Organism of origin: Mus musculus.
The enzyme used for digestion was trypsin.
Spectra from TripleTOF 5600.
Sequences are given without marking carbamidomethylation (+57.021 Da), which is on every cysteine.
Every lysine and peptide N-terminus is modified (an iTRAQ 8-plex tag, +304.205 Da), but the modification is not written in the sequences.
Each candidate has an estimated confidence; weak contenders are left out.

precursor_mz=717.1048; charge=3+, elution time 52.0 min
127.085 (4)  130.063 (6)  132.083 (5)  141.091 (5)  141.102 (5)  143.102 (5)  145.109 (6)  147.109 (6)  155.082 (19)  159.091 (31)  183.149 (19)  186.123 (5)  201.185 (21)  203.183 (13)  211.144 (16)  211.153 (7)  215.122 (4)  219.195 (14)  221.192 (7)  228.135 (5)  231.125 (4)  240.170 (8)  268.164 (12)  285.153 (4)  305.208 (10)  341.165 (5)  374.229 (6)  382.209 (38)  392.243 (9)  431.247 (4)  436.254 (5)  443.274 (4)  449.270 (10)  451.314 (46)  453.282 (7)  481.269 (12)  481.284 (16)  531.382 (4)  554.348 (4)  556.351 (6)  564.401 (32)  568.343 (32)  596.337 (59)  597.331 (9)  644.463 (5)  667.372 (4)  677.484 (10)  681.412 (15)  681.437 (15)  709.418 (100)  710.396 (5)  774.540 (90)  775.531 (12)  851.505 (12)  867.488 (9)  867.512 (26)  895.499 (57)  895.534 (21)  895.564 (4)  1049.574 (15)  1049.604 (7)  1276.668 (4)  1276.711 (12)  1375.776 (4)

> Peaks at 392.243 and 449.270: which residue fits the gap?
Subtraction gives 57.027, which matches the residue mass of glycine (G) (57.021).

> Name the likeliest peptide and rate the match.
SGFLWPGLNVPLIK
Assignment confidence: very strong

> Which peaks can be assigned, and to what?
internal PG 155.082
immonium W 159.091
internal PL-CO 183.149
internal PL 211.144
internal LN 228.135
internal PGL 268.164
internal PGLN 382.209
b1 392.243
b2-H2O 431.247
b2 449.270
y1 451.314
y2 564.401
a3 568.343
b3 596.337
y3 677.484
b4 709.418
y4 774.540
b5 895.499
b7 1049.574
b9 1276.711
b10 1375.776

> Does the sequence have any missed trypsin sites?
None.

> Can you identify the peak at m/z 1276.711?
m/z 1276.711 is due to b9, that is, the first 9 residues (SGFLWPGLN), charge 1+.

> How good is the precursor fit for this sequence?
The expected m/z is 717.1046, making the error +0.2 ppm.

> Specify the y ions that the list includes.
y1, y2, y3 and y4.